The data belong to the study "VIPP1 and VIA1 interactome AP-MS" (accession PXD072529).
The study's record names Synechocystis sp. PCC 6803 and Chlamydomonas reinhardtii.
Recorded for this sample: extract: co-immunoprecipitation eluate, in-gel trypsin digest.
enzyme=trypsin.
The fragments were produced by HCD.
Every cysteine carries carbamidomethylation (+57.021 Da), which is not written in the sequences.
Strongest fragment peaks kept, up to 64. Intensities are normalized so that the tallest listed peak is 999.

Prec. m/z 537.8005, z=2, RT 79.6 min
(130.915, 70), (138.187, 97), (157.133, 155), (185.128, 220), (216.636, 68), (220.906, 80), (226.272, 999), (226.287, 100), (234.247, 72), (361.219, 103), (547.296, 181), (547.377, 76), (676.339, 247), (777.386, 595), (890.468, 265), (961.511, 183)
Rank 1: LAITEWVSR
How sure: 99%
Precursor error: -0.5 ppm
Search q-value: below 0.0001
Source protein: Uncharacterized protein (CHLRE_12g532050v5, A0A2K3D4W4)
Residues: 841-849
Protein's organism: Chlamydomonas reinhardtii
Neutral mass: 1073.586 Da
Assigned peaks:
(130.915, 70) ?, (138.187, 97) ?, (157.133, 155) a2, (185.128, 220) b2, (216.636, 68) ?, (220.906, 80) ?, (226.272, 999) ?, (226.287, 100) ?, (234.247, 72) ?, (361.219, 103) y3, (547.296, 181) y4, (547.377, 76) ?, (676.339, 247) y5, (777.386, 595) y6, (890.468, 265) y7, (961.511, 183) y8